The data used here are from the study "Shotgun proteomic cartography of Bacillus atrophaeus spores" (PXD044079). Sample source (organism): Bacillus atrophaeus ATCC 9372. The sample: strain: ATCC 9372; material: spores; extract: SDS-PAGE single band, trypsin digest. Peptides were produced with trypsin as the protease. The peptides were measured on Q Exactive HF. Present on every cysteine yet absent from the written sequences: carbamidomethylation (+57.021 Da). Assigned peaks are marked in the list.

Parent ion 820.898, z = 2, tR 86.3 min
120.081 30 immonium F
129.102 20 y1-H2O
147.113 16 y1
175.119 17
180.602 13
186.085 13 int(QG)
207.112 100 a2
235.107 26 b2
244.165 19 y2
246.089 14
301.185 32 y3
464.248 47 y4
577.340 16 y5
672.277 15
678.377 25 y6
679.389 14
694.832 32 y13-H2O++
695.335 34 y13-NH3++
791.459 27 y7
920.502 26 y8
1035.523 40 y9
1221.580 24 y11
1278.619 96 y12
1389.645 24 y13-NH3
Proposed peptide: SFQGGEDELTIYGPK - 99%
Mods: none
Molecular formula: C73H109N17O26
Monoisotopic mass: 1639.7730 Da
Matched intensity: 90%
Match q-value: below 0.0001
From protein: Ribonuclease Z (rnz, A0ABM5LYM2)
Species: Bacillus atrophaeus